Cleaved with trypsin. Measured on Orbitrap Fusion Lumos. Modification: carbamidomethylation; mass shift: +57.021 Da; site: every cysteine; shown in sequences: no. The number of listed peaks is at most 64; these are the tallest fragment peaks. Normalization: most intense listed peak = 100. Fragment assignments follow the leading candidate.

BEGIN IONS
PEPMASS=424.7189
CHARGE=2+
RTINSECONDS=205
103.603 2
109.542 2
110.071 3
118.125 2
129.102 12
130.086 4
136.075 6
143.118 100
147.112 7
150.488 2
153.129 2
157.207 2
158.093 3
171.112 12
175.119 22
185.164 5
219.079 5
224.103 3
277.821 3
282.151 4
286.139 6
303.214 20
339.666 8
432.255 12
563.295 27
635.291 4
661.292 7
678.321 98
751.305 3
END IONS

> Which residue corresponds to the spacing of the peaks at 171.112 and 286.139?
Subtraction gives 115.027, which matches the residue mass of aspartate (D) (115.027).

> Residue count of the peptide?
Number of residues: 7.

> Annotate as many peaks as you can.
a2 143.12; y1-NH3 158.09; b2 171.11; y1 175.12; y4^2 282.15; b3 286.14; y2 303.21; y5^2 339.67; y3 432.26; y4 563.30; y5-NH3 661.29; y5 678.32

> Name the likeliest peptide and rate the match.
GIDMEKR
ID confidence: almost certain

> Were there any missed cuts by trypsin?
1 missed, following K6.

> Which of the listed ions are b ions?
b2 and b3.